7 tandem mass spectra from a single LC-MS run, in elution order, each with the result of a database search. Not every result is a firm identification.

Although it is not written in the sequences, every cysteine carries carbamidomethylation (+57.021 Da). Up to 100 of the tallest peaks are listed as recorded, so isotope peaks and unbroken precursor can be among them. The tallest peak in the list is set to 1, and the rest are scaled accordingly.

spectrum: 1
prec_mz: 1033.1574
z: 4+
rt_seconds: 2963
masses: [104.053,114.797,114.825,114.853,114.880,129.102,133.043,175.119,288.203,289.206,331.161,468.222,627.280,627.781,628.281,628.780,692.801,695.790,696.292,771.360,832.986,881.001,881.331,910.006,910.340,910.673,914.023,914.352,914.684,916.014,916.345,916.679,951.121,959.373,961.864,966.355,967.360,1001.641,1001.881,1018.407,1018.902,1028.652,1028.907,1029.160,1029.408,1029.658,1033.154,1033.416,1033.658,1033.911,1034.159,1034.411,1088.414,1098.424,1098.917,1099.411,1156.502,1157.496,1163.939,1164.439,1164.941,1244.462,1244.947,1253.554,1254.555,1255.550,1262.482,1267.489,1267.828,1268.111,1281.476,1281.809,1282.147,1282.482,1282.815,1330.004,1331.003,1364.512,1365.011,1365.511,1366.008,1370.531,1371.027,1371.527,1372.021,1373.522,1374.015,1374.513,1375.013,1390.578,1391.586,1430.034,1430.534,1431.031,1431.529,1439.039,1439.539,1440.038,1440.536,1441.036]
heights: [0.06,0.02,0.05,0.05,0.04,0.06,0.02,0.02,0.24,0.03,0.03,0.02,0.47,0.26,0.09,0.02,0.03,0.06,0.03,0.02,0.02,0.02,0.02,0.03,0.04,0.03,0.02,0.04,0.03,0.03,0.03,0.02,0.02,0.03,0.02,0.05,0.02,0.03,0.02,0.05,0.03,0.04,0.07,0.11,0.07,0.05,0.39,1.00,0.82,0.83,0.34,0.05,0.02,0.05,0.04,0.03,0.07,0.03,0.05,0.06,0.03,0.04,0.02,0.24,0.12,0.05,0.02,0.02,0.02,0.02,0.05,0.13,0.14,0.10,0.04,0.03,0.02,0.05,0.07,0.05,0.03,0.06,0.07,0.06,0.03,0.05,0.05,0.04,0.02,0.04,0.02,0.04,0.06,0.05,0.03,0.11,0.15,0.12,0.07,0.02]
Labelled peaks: 175.119: y1, 288.203: y2, 771.360: y6, 1156.502: y9, 1253.554: y10, 627.280: y10^2, 692.801: y11^2, 1370.531: y22^2, 914.023: y22^3, 331.161: b3, 468.222: b4, 959.373: b9, 1088.414: b10, 1262.482: b12, 1390.578: b13, 695.790: b13^2, 961.864: b17^2, 1018.407: b18^2, 1098.424: b19^2, 1163.939: b20^2, 1330.004: b23^2, 1373.522: b24^2, 916.014: b24^3, 1439.039: b25^2, 1281.476: b33^3, 1244.462: b12-18, 1364.512: b24-18^2, 1430.034: b25-18^2, 1028.652: p-18^4, 1028.907: p-17^4, 1033.154: p^4, 104.053: M immonium, 133.043: C(cam) immonium, 289.206: y2 iso1, 627.781: y10^2 iso1, 628.281: y10^2 iso2, 628.780: y10^2 iso3, 696.292: b13^2 iso1, 914.352: y22^3 iso1, 914.684: y22^3 iso2, 916.345: b24^3 iso1, 916.679: b24^3 iso2, 1018.902: b18^2 iso1, 1029.160: p-17^4 iso1, 1029.408: p-17^4 iso2, 1029.658: p-17^4 iso3, 1098.917: b19^2 iso1, 1099.411: b19^2 iso2, 1157.496: y9 iso1, 1164.439: b20^2 iso1, 1164.941: b20^2 iso2, 1254.555: y10 iso1, 1255.550: y10 iso2, 1281.809: b33^3 iso1, 1282.147: b33^3 iso2, 1282.482: b33^3 iso3, 1365.011: b24-18^2 iso1, 1365.511: b24-18^2 iso2, 1366.008: b24-18^2 iso3, 1371.027: y22^2 iso1, 1371.527: y22^2 iso2, 1372.021: y22^2 iso3, 1374.015: b24^2 iso1, 1374.513: b24^2 iso2, 1375.013: b24^2 iso3, 1391.586: b13 iso1, 1430.534: b25-18^2 iso1, 1431.031: b25-18^2 iso2, 1431.529: b25-18^2 iso3, 1439.539: b25^2 iso1, 1440.038: b25^2 iso2, 1440.536: b25^2 iso3
Call: KSDHSSSDDESSKPCCDLCMCTASMPPQCHCADIR
Match confidence: very high
Next best: none
Calculated mass: 4128.5927 Da

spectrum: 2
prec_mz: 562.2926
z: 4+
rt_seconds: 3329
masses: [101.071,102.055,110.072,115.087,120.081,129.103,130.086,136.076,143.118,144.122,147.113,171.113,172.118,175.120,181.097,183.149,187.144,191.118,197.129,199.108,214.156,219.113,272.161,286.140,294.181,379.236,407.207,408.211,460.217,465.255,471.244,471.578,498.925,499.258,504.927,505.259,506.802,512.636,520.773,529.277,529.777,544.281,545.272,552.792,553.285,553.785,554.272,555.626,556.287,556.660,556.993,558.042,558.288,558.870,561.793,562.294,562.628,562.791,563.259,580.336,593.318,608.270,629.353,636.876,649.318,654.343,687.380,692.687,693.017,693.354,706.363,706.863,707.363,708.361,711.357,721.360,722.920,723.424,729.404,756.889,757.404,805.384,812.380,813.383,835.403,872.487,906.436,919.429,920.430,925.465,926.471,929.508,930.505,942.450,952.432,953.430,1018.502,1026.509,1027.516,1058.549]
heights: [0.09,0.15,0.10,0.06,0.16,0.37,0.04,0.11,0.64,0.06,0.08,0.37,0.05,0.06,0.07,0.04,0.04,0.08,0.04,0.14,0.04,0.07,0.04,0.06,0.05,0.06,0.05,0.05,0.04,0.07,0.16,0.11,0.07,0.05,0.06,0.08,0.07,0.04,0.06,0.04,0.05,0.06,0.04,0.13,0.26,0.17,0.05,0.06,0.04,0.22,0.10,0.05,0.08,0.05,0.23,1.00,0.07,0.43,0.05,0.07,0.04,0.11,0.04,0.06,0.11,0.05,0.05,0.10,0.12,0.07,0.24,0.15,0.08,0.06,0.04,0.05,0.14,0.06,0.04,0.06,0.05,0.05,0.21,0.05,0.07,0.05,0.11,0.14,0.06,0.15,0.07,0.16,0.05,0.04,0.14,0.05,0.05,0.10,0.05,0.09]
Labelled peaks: 147.113: y1, 379.236: y8^2, 872.487: y9, 929.508: y10, 465.255: y10^2, 1058.549: y11, 529.777: y11^2, 654.343: y19^3, 692.687: y20^3, 171.113: b2, 286.140: b3, 545.272: b10^2, 129.103: y1-18, 130.086: y1-17, 520.773: y11-18^2, 143.118: a2, 562.294: p^4, 272.161: internal GTI, 102.055: E immonium, 120.081: F immonium, 144.122: a2 iso1, 172.118: b2 iso1, 693.017: y20^3 iso1, 693.354: y20^3 iso2, 930.505: y10 iso1
Call: AVDAFRSVENVEGN(deam)GGPGTIKK
Match confidence: high
Next best: none
Calculated mass: 2245.1339 Da

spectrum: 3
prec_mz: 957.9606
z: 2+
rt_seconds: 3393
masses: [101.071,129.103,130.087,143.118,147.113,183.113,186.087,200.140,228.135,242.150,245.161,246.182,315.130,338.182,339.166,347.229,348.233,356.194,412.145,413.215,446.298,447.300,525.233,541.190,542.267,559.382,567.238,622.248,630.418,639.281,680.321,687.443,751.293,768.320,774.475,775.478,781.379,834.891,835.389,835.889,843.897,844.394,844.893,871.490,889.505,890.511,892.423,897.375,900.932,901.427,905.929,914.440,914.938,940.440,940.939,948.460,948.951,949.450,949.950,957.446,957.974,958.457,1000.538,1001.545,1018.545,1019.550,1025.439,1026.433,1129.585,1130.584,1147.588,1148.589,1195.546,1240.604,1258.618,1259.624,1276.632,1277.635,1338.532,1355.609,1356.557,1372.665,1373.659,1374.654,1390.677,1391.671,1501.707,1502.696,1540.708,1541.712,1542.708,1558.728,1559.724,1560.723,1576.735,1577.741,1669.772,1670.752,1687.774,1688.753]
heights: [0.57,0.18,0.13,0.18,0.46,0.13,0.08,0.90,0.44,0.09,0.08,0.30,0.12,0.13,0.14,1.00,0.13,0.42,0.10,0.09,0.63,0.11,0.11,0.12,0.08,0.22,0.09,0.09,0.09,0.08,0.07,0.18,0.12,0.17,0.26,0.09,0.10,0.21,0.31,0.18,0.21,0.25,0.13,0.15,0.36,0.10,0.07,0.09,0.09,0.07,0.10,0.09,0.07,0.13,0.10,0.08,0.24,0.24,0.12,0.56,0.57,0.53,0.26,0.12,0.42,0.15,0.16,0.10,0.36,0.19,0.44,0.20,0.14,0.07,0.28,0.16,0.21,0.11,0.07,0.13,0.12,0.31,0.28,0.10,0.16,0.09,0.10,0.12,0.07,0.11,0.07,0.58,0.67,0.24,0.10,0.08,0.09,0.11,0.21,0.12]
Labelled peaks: 147.113: y1, 246.182: y2, 347.229: y3, 446.298: y4, 559.382: y5, 630.418: y6, 687.443: y7, 774.475: y8, 889.505: y9, 1018.545: y10, 1147.588: y11, 1276.632: y12, 1502.696: y14, 1559.724: y15, 1687.774: y16, 844.394: y16^2, 900.932: y17^2, 228.135: b2, 356.194: b3, 413.215: b4, 542.267: b5, 639.281: b6, 768.320: b7, 897.375: b8, 129.103: y1-18, 130.087: y1-17, 871.490: y9-18, 1000.538: y10-18, 1129.585: y11-18, 1258.618: y12-18, 1541.712: y15-18, 1669.772: y16-18, 1670.752: y16-17, 835.389: y16-18^2, 892.423: y17-17^2, 338.182: b3-18, 339.166: b3-17, 525.233: b5-17, 622.248: b6-17, 751.293: b7-17, 1338.532: b13-18, 200.140: a2, 948.951: p-18^2, 186.087: internal QG, 242.150: internal LQ, 315.130: internal QGE, 412.145: internal QGEN(-nh3), 101.071: Q immonium, 348.233: y3 iso1, 447.300: y4 iso1, 775.478: y8 iso1, 835.889: y16-18^2 iso1, 844.893: y16^2 iso1, 890.511: y9 iso1, 901.427: y17^2 iso1, 949.450: p-18^2 iso1, 949.950: p-18^2 iso2, 1001.545: y10-18 iso1, 1019.550: y10 iso1, 1130.584: y11-18 iso1, 1148.589: y11 iso1, 1259.624: y12-18 iso1, 1277.635: y12 iso1, 1542.708: y15-18 iso1, 1560.723: y15 iso1
Call: NLQGEN(-nh3)EEEDSGAIVTVK
Match confidence: very low
Next best: none

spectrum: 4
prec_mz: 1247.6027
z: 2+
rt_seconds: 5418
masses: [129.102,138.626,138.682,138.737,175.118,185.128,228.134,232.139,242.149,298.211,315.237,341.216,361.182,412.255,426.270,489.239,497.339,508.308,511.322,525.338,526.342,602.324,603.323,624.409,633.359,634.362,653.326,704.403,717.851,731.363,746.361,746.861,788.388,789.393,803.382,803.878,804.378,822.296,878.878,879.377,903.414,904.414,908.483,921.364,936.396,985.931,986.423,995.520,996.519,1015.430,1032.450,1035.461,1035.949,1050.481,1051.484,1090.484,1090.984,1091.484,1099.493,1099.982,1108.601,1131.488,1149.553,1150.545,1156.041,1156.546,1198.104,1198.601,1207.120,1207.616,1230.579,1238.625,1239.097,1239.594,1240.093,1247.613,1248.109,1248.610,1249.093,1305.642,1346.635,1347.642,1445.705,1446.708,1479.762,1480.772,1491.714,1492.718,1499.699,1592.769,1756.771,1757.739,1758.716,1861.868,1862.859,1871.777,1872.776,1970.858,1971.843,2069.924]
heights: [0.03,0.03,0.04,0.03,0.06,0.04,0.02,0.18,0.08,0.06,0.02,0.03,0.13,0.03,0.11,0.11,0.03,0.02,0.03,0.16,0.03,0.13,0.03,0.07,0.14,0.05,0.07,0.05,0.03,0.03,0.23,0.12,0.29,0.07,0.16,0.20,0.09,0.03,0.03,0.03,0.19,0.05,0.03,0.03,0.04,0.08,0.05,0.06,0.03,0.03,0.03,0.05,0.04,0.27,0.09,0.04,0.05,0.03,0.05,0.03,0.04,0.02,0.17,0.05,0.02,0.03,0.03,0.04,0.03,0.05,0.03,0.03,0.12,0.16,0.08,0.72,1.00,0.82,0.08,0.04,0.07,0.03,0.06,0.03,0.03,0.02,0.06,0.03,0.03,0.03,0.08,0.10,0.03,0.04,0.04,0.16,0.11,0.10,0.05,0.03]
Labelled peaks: 633.359: y5, 704.403: y6, 908.483: y8, 995.520: y9, 1108.601: y10, 1479.762: y14, 1015.430: b8, 1499.699: b13, 1861.868: b17, 129.102: y1-18, 2069.924: b19-18, 1035.461: b19-18^2, 1035.949: b19-17^2, 1238.625: p-18^2, 1239.097: p-17^2, 1247.613: p^2, 634.362: y5 iso1, 996.519: y9 iso1, 1239.594: p-17^2 iso1, 1240.093: p-17^2 iso2, 1248.109: p^2 iso1, 1248.610: p^2 iso2, 1480.772: y14 iso1, 1862.859: b17 iso1
Call: KQQEEENEGSNILSGFAPEFLK
Match confidence: high
Next best: none
Calculated mass: 2493.2023 Da

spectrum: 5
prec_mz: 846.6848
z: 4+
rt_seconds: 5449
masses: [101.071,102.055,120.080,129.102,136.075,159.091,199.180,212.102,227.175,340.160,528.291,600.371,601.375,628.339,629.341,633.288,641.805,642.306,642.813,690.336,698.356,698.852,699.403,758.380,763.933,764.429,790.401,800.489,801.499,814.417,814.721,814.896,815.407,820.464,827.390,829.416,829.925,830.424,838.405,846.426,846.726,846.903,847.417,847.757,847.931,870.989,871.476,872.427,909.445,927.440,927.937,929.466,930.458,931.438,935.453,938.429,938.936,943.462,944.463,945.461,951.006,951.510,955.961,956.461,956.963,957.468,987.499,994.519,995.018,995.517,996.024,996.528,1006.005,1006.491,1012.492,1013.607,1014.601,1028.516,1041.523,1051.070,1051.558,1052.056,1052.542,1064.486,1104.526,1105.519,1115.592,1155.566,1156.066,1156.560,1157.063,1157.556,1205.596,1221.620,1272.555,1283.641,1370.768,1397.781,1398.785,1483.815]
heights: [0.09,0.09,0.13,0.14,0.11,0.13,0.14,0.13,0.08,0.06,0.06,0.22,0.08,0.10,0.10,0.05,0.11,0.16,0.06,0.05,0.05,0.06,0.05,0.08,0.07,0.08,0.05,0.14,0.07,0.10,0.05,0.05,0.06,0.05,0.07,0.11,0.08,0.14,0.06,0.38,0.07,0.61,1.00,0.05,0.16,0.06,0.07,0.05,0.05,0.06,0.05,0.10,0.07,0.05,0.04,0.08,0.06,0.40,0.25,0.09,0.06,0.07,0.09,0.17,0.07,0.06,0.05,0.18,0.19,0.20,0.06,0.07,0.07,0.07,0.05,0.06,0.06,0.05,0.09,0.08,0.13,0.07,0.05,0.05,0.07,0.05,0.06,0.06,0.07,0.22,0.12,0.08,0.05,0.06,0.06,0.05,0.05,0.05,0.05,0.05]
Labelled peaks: 600.371: y5, 800.489: y7, 1013.607: y9, 1397.781: y13, 699.403: y13^2, 763.933: y14^2, 820.464: y15^2, 870.989: y16^2, 951.006: y17^2, 994.519: y18^2, 1051.070: y19^2, 814.417: y22^3, 758.380: b6, 829.416: b7, 943.462: b8, 642.306: b11^2, 698.852: b12^2, 129.102: y1-18, 633.288: b11-18^2, 690.336: b12-17^2, 101.071: Q immonium, 102.055: E immonium, 120.080: F immonium, 601.375: y5 iso1, 642.813: b11^2 iso1, 764.429: y14^2 iso1, 801.499: y7 iso1, 944.463: b8 iso1, 945.461: b8 iso2, 951.510: y17^2 iso1, 995.018: y18^2 iso1, 995.517: y18^2 iso2, 996.024: y18^2 iso3, 1398.785: y13 iso1
Call: FRLPEDANPN(deam)QISCTLEN(deam)GVLNVTVPKVEK
Match confidence: moderate
Next best: FRLPEDANPNQ(deam)ISCTLEN(deam)GVLNVTVPKVEK (very low); FRLPEDANPN(deam)QISCTLENGVLN(deam)VTVPKVEK (very low)
The peaks do not settle the modification site.

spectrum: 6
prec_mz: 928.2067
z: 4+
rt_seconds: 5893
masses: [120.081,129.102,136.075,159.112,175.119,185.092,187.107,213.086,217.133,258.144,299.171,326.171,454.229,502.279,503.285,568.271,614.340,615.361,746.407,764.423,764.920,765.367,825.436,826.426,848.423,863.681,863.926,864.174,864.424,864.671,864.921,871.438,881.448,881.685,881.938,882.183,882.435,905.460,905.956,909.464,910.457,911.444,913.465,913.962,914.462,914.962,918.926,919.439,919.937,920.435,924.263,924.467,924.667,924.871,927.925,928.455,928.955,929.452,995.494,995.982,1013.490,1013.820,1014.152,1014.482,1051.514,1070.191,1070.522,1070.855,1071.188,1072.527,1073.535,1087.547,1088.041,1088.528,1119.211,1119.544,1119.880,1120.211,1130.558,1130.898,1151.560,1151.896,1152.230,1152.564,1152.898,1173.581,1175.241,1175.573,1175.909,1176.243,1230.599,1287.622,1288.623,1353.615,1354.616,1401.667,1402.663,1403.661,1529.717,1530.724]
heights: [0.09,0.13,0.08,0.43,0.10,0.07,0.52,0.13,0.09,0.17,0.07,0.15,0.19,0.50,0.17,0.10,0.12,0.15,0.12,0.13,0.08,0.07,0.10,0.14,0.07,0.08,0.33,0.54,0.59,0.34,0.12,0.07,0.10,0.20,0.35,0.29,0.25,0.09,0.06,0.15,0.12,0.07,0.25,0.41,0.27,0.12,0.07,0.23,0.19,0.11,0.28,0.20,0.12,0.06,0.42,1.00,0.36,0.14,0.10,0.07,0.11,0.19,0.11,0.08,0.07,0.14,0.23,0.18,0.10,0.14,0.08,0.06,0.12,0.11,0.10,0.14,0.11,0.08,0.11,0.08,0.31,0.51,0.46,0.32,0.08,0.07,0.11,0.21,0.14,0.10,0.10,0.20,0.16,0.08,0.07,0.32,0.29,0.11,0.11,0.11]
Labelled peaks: 175.119: y1, 614.340: y5, 826.426: y7, 913.962: y16^2, 995.494: y17^2, 1088.041: y19^2, 1013.490: y26^3, 1070.191: y28^3, 1119.211: y29^3, 1151.560: y30^3, 863.926: y30^4, 1175.241: y31^3, 881.685: y31^4, 187.107: b2, 258.144: b3, 905.460: y16-17^2, 159.112: a2, 299.171: internal INA, 120.081: F immonium, 136.075: Y immonium, 864.174: y30^4 iso1, 864.424: y30^4 iso2, 864.671: y30^4 iso3, 881.938: y31^4 iso1, 882.183: y31^4 iso2, 882.435: y31^4 iso3, 905.956: y16-17^2 iso1, 914.462: y16^2 iso1, 914.962: y16^2 iso2, 1013.820: y26^3 iso1, 1014.152: y26^3 iso2, 1014.482: y26^3 iso3, 1070.522: y28^3 iso1, 1070.855: y28^3 iso2, 1071.188: y28^3 iso3, 1119.544: y29^3 iso1, 1119.880: y29^3 iso2, 1120.211: y29^3 iso3, 1151.896: y30^3 iso1, 1152.230: y30^3 iso2, 1152.564: y30^3 iso3, 1175.573: y31^3 iso1, 1175.909: y31^3 iso2, 1176.243: y31^3 iso3
Call: SVAPFGLCFNSNKINAYPSVDLVM(ox)DKPN(deam)GPVWR
Match confidence: moderate
Next best: none

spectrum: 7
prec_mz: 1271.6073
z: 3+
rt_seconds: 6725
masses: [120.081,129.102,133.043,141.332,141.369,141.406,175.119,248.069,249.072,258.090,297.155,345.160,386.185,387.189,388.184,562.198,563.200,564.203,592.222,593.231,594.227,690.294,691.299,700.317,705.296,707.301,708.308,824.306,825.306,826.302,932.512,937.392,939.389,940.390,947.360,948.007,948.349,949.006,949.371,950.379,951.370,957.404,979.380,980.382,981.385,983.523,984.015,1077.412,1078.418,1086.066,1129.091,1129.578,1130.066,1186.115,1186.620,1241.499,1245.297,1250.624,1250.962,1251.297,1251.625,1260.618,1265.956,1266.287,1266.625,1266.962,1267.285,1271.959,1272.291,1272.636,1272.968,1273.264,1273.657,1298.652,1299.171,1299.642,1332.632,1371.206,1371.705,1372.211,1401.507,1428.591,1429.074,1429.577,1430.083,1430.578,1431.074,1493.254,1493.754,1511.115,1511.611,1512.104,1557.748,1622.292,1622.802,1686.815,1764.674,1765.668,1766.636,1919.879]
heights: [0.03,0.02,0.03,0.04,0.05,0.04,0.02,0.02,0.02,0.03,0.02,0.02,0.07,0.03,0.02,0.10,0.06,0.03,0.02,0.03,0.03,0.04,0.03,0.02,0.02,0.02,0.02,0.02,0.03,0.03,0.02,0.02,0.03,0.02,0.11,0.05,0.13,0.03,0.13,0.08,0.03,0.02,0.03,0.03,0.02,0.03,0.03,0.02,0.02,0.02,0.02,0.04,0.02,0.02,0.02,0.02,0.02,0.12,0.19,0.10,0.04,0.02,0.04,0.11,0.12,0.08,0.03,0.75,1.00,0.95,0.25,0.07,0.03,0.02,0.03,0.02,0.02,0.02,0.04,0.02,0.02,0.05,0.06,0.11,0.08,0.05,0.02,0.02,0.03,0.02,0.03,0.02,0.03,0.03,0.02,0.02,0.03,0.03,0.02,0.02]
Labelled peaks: 175.119: y1, 948.007: y16^2, 983.523: y17^2, 1129.091: y20^2, 1299.171: y23^2, 1371.206: y25^2, 700.317: b6, 297.155: b3-17, 1265.956: p-17^3, 120.081: F immonium, 1266.287: p-17^3 iso1, 1266.625: p-17^3 iso2, 1266.962: p-17^3 iso3, 1371.705: y25^2 iso1, 1372.211: y25^2 iso2
Call: GKQQEEENEGSNILSGFAPEFLKEAFGVN(deam)M(ox)QIVR
Match confidence: low
Next best: GKQQEEENEGSNILSGFAPEFLKEAFGVNM(ox)Q(deam)IVR (very low)
The peaks do not settle the modification site.

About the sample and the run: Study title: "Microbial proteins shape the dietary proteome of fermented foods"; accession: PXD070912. Recorded for this sample: material: tempeh; extract: SDS lysate, S-Trap tryptic peptides. The digesting enzyme was trypsin. Spectra were recorded on Orbitrap Exploris 480 using HCD fragmentation.